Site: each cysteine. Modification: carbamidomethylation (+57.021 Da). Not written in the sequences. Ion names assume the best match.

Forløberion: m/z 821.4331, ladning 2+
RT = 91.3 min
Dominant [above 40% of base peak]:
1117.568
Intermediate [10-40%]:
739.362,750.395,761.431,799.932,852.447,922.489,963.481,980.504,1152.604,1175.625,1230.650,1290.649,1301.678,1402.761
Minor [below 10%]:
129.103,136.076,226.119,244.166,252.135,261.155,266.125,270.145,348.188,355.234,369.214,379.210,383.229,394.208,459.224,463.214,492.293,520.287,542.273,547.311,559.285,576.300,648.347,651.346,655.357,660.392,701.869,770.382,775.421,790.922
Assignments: 261.16 y2; 348.19 y3; 463.21 y4; 576.30 y5; 739.36 y6; 852.45 y7; 980.50 y8; 1117.57 y9; 559.29 y9^2; 1230.65 y10; 1301.68 y11; 651.35 y11^2; 701.87 y12^2; 750.40 y13^2; 129.10 y1-H2O; 963.48 y8-NH3; 394.21 b4-H2O; 252.14 internal PTA-H2O; 266.13 internal HQ; 270.15 internal PTA; 379.21 internal IHQ; 383.23 internal PTAI; 492.29 internal IHQL; 520.29 internal PTAIH; 542.27 internal HQLY; 648.35 internal PTAIHQ; 136.08 immonium Y
Rank 1: (+43.01)-VPTAIHQLYLDSNK, fairly confident
Share of listed intensity explained: 68%; Backbone bonds with an ion: 12 of 13; Protein: Prolargin (PRELP, P51888); Location: 240-253; Taxon: Homo sapiens; Measured neutral mass: 1640.852 Da

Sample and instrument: The origin of the sample is Homo sapiens. Experimental condition: clinical group: ovarian cancer metastasis; extract: ECM enrichment, urea solubilization, trypsin digest. Enzyme: trypsin. Run on Q Exactive.